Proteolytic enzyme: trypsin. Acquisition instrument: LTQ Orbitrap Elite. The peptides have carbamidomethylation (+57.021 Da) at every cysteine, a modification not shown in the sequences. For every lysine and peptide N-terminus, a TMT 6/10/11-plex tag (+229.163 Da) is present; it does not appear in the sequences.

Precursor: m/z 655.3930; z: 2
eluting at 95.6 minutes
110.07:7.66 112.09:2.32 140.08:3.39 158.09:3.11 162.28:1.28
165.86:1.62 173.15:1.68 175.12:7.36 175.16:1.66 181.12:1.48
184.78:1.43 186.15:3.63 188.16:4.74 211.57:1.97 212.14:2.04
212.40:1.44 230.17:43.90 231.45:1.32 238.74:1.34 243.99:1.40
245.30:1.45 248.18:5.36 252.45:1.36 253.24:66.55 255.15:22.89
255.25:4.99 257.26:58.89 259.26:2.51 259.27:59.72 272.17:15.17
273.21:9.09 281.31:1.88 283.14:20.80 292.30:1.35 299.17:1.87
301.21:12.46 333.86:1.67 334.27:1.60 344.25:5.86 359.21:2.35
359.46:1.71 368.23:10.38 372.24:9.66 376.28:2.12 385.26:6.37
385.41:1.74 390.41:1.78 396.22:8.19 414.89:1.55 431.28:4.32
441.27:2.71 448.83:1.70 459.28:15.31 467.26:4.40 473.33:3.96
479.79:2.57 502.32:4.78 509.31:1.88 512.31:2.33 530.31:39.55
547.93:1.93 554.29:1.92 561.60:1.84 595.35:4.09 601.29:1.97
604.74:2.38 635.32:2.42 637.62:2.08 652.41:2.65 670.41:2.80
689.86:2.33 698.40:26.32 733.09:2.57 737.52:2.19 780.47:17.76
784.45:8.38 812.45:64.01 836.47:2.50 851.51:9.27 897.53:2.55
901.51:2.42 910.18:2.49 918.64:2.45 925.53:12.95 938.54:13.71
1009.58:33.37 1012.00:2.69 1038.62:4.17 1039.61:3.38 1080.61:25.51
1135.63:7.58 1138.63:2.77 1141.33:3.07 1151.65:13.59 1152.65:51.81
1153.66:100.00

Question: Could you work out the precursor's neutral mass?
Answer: From (m/z − 1.00728) × 2 we get 1308.771 Da.

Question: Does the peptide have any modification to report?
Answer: Negative.

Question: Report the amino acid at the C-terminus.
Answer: Arginine, written R.

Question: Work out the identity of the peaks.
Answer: 112.09 is immonium R-NH3, 158.09 is y1-NH3, 175.12 is y1, 230.17 is intact tag, 255.15 is y2-NH3, 272.17 is y2, 273.21 is a1, 283.14 is PAN internal, 299.17 is ANI internal, 301.21 is b1, 344.25 is a2, 368.23 is y3-NH3, 372.24 is b2, 385.26 is y3, 396.22 is PANI internal, 431.28 is a3, 441.27 is b3-H2O, 459.28 is b3, 502.32 is a4, 509.31 is PANIL internal, 512.31 is b4-H2O, 530.31 is b4, 595.35 is y5-NH3, 670.41 is a6, 698.40 is b6, 780.47 is y7, 784.45 is a7, 812.45 is b7, 851.51 is y8, 925.53 is b8, 938.54 is y9, 1009.58 is y10, 1038.62 is b9

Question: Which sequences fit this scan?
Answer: AASAPANILPR
Est. probability: 99%

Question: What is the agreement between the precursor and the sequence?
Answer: The computed m/z is 655.3931; the error is therefore -0.2 ppm.

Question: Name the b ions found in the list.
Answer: b1, b2, b3, b4, b6, b7, b8 and b9.

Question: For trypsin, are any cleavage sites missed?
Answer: None were missed.